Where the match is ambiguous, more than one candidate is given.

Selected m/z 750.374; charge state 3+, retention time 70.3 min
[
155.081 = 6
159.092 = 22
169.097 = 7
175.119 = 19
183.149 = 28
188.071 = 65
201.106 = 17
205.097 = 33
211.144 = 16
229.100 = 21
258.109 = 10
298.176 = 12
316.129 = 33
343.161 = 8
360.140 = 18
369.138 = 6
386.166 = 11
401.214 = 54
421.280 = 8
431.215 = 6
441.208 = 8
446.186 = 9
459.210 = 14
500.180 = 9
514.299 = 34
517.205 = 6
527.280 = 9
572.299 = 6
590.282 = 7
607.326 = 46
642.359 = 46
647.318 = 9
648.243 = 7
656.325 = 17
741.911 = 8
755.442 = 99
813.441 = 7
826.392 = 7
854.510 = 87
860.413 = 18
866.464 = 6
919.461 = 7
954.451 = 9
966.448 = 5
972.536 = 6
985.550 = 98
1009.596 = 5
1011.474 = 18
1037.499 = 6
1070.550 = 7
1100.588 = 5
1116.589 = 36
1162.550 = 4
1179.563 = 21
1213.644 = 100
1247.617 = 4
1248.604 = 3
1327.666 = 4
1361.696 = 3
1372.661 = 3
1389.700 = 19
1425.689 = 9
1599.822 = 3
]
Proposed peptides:
1. AAAEKPEEQGPAPLPISTQEW [0.90]
Modified residues: none
Molecular formula: C100H153N25O34
Monoisotopic mass: 2248.1012 Da
Explained intensity: 17%
Bonds covered: 8 of 20
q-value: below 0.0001
Source protein: SIN3-HDAC complex-associated factor (Sinhcaf, Q8C8M1)
Residues: 201-221
Measured neutral mass: 2248.100 Da
Peak identities:
[
155.081 = 6 (none)
159.092 = 22 (immonium W)
169.097 = 7 (none)
175.119 = 19 (none)
183.149 = 28 (none)
188.071 = 65 (none)
201.106 = 17 (none)
205.097 = 33 (y1)
211.144 = 16 (none)
229.100 = 21 (none)
258.109 = 10 (none)
298.176 = 12 (none)
316.129 = 33 (y2-H2O)
343.161 = 8 (b4)
360.140 = 18 (none)
369.138 = 6 (none)
386.166 = 11 (none)
401.214 = 54 (none)
421.280 = 8 (none)
431.215 = 6 (none)
441.208 = 8 (none)
446.186 = 9 (none)
459.210 = 14 (none)
500.180 = 9 (none)
514.299 = 34 (none)
517.205 = 6 (none)
527.280 = 9 (none)
572.299 = 6 (none)
590.282 = 7 (b12^2+)
607.326 = 46 (none)
642.359 = 46 (none)
647.318 = 9 (none)
648.243 = 7 (none)
656.325 = 17 (none)
741.911 = 8 (none)
755.442 = 99 (none)
813.441 = 7 (none)
826.392 = 7 (b8)
854.510 = 87 (none)
860.413 = 18 (y7)
866.464 = 6 (none)
919.461 = 7 (none)
954.451 = 9 (b9)
966.448 = 5 (none)
972.536 = 6 (none)
985.550 = 98 (none)
1009.596 = 5 (none)
1011.474 = 18 (b10)
1037.499 = 6 (none)
1070.550 = 7 (y9)
1100.588 = 5 (none)
1116.589 = 36 (none)
1162.550 = 4 (none)
1179.563 = 21 (b12)
1213.644 = 100 (none)
1247.617 = 4 (none)
1248.604 = 3 (none)
1327.666 = 4 (none)
1361.696 = 3 (a14)
1372.661 = 3 (b14-NH3)
1389.700 = 19 (b14)
1425.689 = 9 (none)
1599.822 = 3 (b16)
]

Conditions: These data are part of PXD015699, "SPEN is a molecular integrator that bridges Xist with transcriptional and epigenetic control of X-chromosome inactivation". The analysed material came from Mus musculus. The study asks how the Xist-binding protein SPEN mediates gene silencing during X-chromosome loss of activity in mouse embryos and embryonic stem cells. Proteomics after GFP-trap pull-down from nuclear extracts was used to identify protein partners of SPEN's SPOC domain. Sample conditions: material: nuclear extract; extract: GFP-trap immunoprecipitate. Cleavage enzyme: trypsin. MS2 spectra: HCD, acquired on Q Exactive HF-X.